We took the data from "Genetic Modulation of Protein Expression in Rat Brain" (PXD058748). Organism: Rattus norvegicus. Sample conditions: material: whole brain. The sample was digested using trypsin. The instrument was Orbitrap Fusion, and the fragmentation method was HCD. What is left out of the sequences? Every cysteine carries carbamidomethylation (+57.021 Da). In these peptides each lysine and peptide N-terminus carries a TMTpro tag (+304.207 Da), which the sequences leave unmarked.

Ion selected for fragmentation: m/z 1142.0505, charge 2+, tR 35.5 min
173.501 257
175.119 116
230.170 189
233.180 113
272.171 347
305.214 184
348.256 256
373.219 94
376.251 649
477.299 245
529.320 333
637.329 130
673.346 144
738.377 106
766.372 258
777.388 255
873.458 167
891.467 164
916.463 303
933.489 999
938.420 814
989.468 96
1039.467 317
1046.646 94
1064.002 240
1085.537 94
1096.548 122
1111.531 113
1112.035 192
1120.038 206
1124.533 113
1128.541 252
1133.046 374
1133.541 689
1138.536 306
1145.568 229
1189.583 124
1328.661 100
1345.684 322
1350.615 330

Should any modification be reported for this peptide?
Nope.

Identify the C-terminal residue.
Arginine [R].

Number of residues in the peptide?
Number of residues: 17.

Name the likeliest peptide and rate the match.
ATCEGDTVPDFQETRPR - very strong, 99%

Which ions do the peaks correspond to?
y1 = 175.119, y2 = 272.171, intact tag = 305.214, a1 = 348.256, b1 = 376.251, b2 = 477.299, y4 = 529.320, b3 = 637.329, y11 2+ = 673.346, a4 = 738.377, b4 = 766.372, y7-NH3 = 916.463, y7 = 933.489, b6 = 938.420, b7 = 1039.467, y9-NH3 = 1128.541, precursor-H2O 2+ = 1133.046, precursor-NH3 2+ = 1133.541, b8 = 1138.536, y9 = 1145.568, y11-NH3 = 1328.661, y11 = 1345.684, b10 = 1350.615

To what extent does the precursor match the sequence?
Calculated m/z: 1142.0534; error: -2.5 ppm.

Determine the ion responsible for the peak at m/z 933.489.
m/z 933.489, ion y7, the last 7 residues (FQETRPR), charge 1+.

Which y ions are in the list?
y1, y2, y4, y7, y9 and y11.